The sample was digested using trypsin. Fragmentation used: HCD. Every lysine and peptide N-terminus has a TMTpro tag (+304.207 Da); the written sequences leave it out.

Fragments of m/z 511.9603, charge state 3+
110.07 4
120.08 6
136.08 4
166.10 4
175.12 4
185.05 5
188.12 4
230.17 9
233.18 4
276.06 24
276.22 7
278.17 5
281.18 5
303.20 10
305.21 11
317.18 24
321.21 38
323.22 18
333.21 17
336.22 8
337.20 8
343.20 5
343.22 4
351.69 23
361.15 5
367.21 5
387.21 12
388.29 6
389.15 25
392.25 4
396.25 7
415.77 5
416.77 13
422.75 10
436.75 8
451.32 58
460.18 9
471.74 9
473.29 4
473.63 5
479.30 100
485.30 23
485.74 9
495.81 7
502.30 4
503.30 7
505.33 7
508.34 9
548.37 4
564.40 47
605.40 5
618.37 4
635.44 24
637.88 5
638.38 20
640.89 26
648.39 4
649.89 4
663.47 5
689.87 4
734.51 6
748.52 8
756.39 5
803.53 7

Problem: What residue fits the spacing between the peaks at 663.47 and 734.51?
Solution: The separation is 71.04, consistent with alanine (A) at residue mass 71.04.

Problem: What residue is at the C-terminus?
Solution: That is lysine (K).

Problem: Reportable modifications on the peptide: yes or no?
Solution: Yes, specifically phosphorylation on S4.

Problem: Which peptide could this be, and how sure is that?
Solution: RGDS(+79.97)AVLK
Confidence: near certain

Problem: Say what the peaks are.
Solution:
y1+: 451.32
y2+: 564.40
y3+: 663.47
y4+: 734.51
b3++: 317.18
b6++: 485.74
y5-H3PO4+: 803.53
b4-H3PO4++: 351.69
b5-H3PO4++: 387.21
b6-H3PO4++: 436.75
precursor-H3PO4+++: 479.30
tag ion: 305.21

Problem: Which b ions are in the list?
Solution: b3 and b6.

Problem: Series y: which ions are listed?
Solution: y1, y2, y3 and y4.